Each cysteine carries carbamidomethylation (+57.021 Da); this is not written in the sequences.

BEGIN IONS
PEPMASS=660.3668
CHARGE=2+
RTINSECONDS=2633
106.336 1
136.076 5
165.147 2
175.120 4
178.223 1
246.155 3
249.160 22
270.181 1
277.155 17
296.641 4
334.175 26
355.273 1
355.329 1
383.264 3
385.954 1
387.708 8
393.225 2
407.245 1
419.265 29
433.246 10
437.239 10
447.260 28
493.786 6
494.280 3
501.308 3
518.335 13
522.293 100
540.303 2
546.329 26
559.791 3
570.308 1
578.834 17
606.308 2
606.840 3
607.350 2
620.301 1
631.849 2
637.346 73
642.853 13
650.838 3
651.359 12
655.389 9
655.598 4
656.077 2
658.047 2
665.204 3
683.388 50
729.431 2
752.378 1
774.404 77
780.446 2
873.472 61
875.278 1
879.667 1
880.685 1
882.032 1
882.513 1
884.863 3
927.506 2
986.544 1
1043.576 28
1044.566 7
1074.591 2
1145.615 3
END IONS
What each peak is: 175.120 y1; 246.155 y2; 393.225 y3; 540.303 y4; 637.346 y5; 774.404 y6; 387.708 y6^2; 873.472 y7; 437.239 y7^2; 986.544 y8; 493.786 y8^2; 1043.576 y9; 522.293 y9^2; 578.834 y10^2; 277.155 b2; 334.175 b3; 447.260 b4; 546.329 b5; 683.388 b6; 780.446 b7; 927.506 b8; 1074.591 b9; 1145.615 b10; 249.160 a2; 419.265 a4; 518.335 a5; 655.389 a6; 651.359 parent-18^2; 270.181 internal GIV; 383.264 internal LGIV; 136.076 immonium Y
Likeliest peptide: YLGIVHPFFAR (near certain, 99%)
Elemental formula: C66H94N16O13; Calculated mass: 1318.7186 Da; Intensity explained: 88%; Bonds covered: 10 of 10; Residues the ladder does not order: none

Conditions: The sample: run type: standard. Fragment ions were generated by HCD. No biological sample was used; the peptides were synthesised.